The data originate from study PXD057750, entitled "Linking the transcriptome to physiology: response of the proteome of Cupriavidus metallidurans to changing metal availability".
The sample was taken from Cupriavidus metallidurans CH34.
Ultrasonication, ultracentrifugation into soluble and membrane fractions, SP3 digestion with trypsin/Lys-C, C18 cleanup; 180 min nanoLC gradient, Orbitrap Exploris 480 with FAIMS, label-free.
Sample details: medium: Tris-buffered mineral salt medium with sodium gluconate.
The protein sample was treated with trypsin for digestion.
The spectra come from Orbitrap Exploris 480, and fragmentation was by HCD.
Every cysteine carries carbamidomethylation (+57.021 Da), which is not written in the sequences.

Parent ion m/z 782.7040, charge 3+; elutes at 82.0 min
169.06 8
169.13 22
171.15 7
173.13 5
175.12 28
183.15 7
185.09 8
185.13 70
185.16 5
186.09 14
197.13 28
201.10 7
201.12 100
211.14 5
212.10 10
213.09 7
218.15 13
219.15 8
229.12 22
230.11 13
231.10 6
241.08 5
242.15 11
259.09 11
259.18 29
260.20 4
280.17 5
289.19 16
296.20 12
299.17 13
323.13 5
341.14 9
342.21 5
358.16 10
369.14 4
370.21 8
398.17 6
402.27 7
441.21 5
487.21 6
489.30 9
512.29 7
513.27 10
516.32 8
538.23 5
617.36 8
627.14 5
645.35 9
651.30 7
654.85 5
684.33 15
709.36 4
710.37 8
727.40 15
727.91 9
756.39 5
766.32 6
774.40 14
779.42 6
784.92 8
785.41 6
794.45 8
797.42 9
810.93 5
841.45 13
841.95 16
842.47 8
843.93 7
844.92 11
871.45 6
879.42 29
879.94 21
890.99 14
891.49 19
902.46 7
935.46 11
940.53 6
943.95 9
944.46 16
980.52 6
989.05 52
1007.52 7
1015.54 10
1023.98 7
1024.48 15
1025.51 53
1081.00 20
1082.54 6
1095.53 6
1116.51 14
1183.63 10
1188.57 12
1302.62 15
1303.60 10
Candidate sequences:
  DIEETQGATVNYPMIGDHDLK: 99%
Molecular formula: C100H156N26O37S
Precursor error: +2.4 ppm
Intensity explained: 28%
Backbone bonds with an ion: 11 of 20
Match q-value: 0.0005
From protein: 1-Cysteine peroxiredoxin (Thiol peroxidase) (Rmet_4131, Q1LFS8)
Position in protein: 83-103
Taxon: Cupriavidus metallidurans
Order not fixed by the main ion series: D1-I2, Q6-V10, P13-M14, G16-D17, H18-D19, L20-K21
Marked peaks: a_2 (201.12) | int GAT-H2O (212.10) | b_2 (229.12) | int GAT (230.11) | y_2 (260.20) | b_3 (358.16) | b_4 (487.21) | y_4 (512.29) | y_9++ (513.27) | int PMIGDH (651.30) | y_6 (684.33) | y_7-H2O (779.42) | y_7 (797.42) | y_16++ (879.94) | y_9 (1025.51) | y_10 (1188.57) | y_11 (1302.62) | b_12-H2O (1303.60)
Likely also present: ALGQPVVIDNRPGAGGNIGASLAAK [z=3] - b_2 (185.13) | y_2 (218.15) | b_3 (242.15) | y_3 (289.19) | y_4 (402.27) | y_5 (489.30) | y_7 (617.36)